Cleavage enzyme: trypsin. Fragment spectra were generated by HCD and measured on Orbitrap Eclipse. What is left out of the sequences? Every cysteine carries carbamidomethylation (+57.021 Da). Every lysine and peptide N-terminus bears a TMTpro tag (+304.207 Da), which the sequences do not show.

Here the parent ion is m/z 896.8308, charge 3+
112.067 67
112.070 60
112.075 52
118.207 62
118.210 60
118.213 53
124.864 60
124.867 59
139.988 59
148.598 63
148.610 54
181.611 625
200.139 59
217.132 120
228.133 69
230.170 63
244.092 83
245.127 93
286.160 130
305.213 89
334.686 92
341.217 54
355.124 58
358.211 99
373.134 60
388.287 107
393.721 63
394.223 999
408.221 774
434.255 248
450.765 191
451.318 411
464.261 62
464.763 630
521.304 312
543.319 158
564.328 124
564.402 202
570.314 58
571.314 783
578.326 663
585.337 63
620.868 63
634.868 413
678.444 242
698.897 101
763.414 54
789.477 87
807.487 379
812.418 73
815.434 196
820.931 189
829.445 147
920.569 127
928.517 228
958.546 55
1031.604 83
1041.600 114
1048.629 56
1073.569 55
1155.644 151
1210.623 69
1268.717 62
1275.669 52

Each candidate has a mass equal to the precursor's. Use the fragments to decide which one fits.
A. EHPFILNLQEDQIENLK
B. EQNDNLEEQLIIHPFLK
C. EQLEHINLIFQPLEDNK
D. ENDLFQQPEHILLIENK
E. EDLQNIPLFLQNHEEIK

Option: A; peptide: EHPFILNLQEDQIENLK. Matched b and y ions by option: 23 for A, 3 for B, 2 for C, 4 for D and 3 for E.

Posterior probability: 99%
Fragment assignments: 200.14 (int(LN-CO)), 217.13 (int(PF-CO)), 228.13 (int(LN)), 244.09 (int(DQ)), 245.13 (int(PF)), 286.16 (b2²⁺), 305.21 (cleaved tag), 334.69 (b3²⁺), 341.22 (int(ILN)), 355.12 (int(QED-H2O)), 358.21 (int(PFI)), 373.13 (int(QED)), 408.22 (b4²⁺), 434.26 (b1), 451.32 (y1), 464.76 (b5²⁺), 521.30 (b6²⁺), 543.32 (a2), 564.40 (y2), 571.31 (b2), 578.33 (b7²⁺), 585.34 (int(PFILN)), 634.87 (b8²⁺), 678.44 (y3), 698.90 (b9²⁺), 763.41 (b10²⁺), 789.48 (y4-H2O), 807.49 (y4), 812.42 (b11-NH3²⁺), 815.43 (b4), 820.93 (b11²⁺), 920.57 (y5), 928.52 (b5), 1031.60 (y6-NH3), 1041.60 (b6), 1048.63 (y6), 1155.64 (b7), 1268.72 (b8), 1275.67 (y8-NH3)